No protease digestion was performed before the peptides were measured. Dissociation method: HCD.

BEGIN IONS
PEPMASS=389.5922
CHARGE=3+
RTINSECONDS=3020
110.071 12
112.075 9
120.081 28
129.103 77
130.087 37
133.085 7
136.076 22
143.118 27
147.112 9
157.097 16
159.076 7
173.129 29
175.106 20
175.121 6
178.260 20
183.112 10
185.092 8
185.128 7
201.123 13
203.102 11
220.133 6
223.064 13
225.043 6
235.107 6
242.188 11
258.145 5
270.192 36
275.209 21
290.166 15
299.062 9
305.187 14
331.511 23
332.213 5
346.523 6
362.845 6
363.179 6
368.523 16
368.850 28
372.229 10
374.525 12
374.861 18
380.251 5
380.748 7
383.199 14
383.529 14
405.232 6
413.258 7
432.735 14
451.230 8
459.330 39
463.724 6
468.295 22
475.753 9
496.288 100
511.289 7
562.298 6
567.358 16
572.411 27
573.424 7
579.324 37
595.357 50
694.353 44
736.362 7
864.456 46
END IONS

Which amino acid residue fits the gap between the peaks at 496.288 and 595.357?
The observed gap, 99.069, agrees with the residue mass of valine (V), 99.068.

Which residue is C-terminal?
Lysine [K].

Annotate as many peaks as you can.
b4 (496.288) | y1-H2O (129.103) | b5 (595.357) | y4 (459.330) | y1-NH3 (130.087) | b2 (270.192) | y5 (572.411) | a4 (468.295) | y2 (275.209) | a5 (567.358) | y1 (147.112) | b3-H2O 2+ (175.121)

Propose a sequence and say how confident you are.
RLPEVIALKK
Match confidence: very strong

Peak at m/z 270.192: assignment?
That's b2 at m/z 270.192, in other words the first 2 residues (RL), charge 1+.